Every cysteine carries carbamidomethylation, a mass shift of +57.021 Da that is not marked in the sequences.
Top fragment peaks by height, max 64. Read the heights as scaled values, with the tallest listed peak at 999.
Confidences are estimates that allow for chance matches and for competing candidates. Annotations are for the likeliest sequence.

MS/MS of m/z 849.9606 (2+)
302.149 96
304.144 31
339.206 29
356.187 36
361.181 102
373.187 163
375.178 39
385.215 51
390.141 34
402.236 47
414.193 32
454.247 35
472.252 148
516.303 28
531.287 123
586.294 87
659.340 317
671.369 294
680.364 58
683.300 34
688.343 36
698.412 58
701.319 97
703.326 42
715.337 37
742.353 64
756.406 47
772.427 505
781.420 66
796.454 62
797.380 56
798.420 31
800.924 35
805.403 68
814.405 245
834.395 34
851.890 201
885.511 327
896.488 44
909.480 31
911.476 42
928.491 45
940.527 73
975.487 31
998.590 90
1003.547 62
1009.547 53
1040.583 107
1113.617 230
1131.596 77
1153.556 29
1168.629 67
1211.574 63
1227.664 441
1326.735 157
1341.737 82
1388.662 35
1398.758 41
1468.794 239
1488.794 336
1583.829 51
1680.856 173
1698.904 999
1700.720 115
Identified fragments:
302.15 → b3
356.19 → int AAVN
373.19 → b4
385.22 → y3-NH3
402.24 → y3
454.25 → b5-H2O
472.25 → b5
531.29 → y4
586.29 → b6
659.34 → y5
683.30 → b7-H2O
701.32 → b7
772.43 → y6
797.38 → b8-NH3
814.41 → b8
885.51 → y7
909.48 → b9-H2O
998.59 → y8
1040.58 → b10
1113.62 → y9
1168.63 → b11
1227.66 → y10
1326.74 → y11
1468.79 → y13
1698.90 → precursor
Peptide candidates:
1. VMAAVNDIIIQENLR: 99%
Elemental formula: C73H127N21O23S
Bond coverage: 11 of 14
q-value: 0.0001
Protein match: G protein alpha subunit AGA1 (PDIGIT_LOCUS14139, A0A9W4URE7)
Protein positions: 334-348
Organism: Periconia digitata
Neutral mass: 1697.907 Da
Peptide ends: one end was not made by the enzyme

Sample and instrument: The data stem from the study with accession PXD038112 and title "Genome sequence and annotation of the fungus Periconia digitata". Organism(s): Periconia digitata. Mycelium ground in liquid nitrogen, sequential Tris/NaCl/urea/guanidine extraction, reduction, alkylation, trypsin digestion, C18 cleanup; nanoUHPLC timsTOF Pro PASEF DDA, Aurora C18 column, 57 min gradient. The sample: strain: Y3 (CNCM I-4278); material: mycelium. Enzyme used for proteolysis: trypsin. MS instrument: timsTOF Pro.